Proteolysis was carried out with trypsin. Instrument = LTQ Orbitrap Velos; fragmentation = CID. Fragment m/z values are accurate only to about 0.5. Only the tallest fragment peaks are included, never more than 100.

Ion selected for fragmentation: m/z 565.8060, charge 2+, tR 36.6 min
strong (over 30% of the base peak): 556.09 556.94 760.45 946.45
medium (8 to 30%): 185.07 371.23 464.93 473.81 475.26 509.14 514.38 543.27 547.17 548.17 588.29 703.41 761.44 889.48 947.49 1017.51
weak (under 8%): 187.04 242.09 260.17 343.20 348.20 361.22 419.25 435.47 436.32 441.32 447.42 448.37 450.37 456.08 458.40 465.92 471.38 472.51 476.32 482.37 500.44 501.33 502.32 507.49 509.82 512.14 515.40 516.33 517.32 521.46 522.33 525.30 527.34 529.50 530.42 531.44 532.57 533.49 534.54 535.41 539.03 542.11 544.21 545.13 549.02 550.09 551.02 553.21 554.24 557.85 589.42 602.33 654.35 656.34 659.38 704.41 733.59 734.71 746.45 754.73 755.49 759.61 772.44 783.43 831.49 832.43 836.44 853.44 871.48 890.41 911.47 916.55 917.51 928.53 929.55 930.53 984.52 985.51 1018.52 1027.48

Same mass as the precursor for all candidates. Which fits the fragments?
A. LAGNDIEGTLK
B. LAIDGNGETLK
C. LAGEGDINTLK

Pick C, LAGEGDINTLK.

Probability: 0.99
Peak annotations: y(2) 260.17, y(3) 361.22, y(4) 475.26, y(5) 588.29, y(6) 703.41, y(7) 760.45, y(8) 889.48, y(9) 946.45, y(9)++ 473.81, y(10) 1017.51, y(10)++ 509.14, b(2) 185.07, b(4) 371.23, b(6) 543.27, b(7) 656.34, b(10) 984.52, y(9)-H2O++ 464.93, b(6)-H2O 525.30, b(9)-H2O 853.44, p-H2O++ 556.94, y(4) 13C 476.32, b(6) 13C 544.21, y(5) 13C 589.42, y(6) 13C 704.41, y(7) 13C 761.44, y(8) 13C 890.41, y(9) 13C 947.49, b(10) 13C 985.51, y(10) 13C 1018.52